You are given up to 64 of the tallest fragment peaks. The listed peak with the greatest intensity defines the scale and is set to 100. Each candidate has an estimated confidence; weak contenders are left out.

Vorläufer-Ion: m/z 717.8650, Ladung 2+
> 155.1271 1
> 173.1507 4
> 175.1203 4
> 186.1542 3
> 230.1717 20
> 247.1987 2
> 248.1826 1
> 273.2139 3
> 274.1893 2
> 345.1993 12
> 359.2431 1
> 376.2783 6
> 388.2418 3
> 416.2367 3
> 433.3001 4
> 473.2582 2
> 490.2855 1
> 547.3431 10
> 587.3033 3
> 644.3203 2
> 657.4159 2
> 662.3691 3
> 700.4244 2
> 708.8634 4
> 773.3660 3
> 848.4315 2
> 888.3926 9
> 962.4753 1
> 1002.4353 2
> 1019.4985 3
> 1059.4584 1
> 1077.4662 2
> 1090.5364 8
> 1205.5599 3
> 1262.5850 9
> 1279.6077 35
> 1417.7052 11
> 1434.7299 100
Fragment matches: y1 at 376.2783, y2 at 433.3001, y3 at 547.3431, y4 at 662.3691, y6 at 848.4315, y7 at 962.4753, y8 at 1019.4985, y9 at 1090.5364, b1 at 345.1993, b2 at 416.2367, b3 at 473.2582, b4 at 587.3033, b5 at 644.3203, b6 at 773.3660, b7 at 888.3926, b8 at 1002.4353, b9 at 1059.4584, a2 at 388.2418, parent-H2O++ at 708.8634, parent at 1434.7299, whole tag at 230.1717
Top hit: [+229.1629]-DAGNGEDNGK[+229.1629], confident, 99%
PTMs: a TMT 6/10/11-plex tag on the N-terminus and a TMT 6/10/11-plex tag on K10; Theoretical neutral mass: 1433.7152 Da; Precursor mass error: +0.2 ppm; Intensity explained: 71%; Cleavages seen: 9 of 9; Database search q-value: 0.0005; Source protein: Hypothetical membrane associated protein (H16_A0141, Q0KFC8)

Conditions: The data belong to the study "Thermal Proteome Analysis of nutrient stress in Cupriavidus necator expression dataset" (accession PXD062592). In terms of species, the sample is from Cupriavidus necator H16. Experimental condition: strain: H16; material: cells. Protease: trypsin. Run on Q Exactive. Note that fragments of known charge are reported as if singly charged.